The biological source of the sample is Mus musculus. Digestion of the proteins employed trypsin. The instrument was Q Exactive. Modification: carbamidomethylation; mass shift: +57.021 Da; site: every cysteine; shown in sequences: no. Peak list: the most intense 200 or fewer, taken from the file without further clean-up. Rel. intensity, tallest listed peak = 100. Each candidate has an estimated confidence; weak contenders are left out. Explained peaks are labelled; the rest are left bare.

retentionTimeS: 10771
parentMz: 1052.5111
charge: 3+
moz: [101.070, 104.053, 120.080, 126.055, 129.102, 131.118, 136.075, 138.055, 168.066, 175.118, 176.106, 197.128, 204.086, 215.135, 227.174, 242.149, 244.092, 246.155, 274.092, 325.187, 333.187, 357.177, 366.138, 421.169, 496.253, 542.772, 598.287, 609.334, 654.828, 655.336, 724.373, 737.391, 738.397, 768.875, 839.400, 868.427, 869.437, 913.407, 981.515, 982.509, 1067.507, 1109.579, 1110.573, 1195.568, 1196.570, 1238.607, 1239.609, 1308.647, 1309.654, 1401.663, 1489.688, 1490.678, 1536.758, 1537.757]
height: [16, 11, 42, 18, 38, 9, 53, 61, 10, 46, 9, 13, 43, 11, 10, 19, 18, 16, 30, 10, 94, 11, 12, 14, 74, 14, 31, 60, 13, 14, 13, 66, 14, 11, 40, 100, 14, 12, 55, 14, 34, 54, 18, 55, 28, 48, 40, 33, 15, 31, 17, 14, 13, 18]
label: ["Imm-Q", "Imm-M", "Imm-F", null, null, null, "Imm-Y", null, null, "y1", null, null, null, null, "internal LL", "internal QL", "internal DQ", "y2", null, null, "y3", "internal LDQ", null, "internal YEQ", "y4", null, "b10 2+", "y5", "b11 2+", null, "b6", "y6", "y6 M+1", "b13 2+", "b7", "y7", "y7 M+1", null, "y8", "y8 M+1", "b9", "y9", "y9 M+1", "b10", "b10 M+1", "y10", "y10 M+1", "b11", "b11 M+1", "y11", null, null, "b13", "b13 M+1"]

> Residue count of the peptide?
Length: 26 residues.

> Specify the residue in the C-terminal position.
R = arginine.

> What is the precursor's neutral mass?
3154.511 Da, where the mass equals 3 times (m/z − 1.00728).

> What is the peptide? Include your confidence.
FTYRGVDLDQLLDMSYEQLMQLYSAR (confidence 99%)

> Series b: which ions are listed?
b6, b7, b9, b10, b11 and b13.